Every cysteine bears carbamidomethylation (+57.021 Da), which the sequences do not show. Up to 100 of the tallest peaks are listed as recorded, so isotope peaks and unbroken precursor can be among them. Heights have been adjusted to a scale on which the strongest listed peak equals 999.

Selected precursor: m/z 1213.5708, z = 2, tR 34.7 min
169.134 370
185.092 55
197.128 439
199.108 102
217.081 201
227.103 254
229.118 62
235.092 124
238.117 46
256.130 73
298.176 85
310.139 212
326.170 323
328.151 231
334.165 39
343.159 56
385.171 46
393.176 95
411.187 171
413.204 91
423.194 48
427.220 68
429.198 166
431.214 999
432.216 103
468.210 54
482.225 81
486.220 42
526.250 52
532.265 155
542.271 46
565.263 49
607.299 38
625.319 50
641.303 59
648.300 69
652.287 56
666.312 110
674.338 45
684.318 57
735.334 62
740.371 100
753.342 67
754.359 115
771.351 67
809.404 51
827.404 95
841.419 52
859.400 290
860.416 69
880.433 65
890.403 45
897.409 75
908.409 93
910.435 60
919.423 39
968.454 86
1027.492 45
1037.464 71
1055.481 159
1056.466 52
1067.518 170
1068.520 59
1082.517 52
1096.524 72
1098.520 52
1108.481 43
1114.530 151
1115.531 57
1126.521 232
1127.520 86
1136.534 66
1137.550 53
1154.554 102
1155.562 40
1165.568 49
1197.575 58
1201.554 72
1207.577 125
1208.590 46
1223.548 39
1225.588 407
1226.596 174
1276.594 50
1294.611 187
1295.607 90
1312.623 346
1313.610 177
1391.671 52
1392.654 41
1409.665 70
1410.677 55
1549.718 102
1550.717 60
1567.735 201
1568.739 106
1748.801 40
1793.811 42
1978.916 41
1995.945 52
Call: GTPETPTSHFAVSPGTPETTPVES [99%]
Mods: none
Elemental formula: C105H160N26O40
Cleavages seen: 17 of 23
Ion assignments:
y4	431.214
int PV	197.128
b12	1225.588
int PV-CO	169.134
b13	1312.623
int PVE	326.170
y8	859.400
int PE	227.103
b11	1126.521
int TPE	328.151
int TPE-H2O	310.139
y2-H2O	217.081
b16	1567.735
b13-H2O	1294.611
b12 13C	1226.596
int TPET	429.198
b10	1055.481
y5	532.265
y11	1114.530
b12-H2O	1207.577
y2	235.092
b7-H2O	666.312
b16 13C	1568.739
y4 13C	432.216
int TP	199.108
b16-H2O	1549.718
b9	908.409
y4-H2O	413.204
b13-H2O 13C	1295.607
b11 13C	1127.520
int TPV	298.176
int PGTPE	482.225
b18 2+	897.409
b3	256.130
y12	1201.554
b22 2+	1096.524
b10-H2O	1037.464
b14	1409.665
int TPVE	427.220
b8	771.351
b8-H2O	753.342
int VE	229.118
b16-H2O 13C	1550.717
int PTSHFA	641.303
b7	684.318
y11 13C	1115.531
int SPGT	343.159
b14 13C	1410.677
int SP	185.092
b5-H2O	468.210
int PETPT	526.250
b20	1995.945
b14-H2O	1391.671
a11	1098.520
int PETTPV	625.319
b6-H2O	565.263
b3-H2O	238.117
b12-H2O 13C	1208.590
b4	385.171
b9-H2O	890.403
b5	486.220
b18	1793.811
y3	334.165

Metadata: Experimental condition: run type: standard. Which fragmentation method? HCD. Source: synthetic peptides.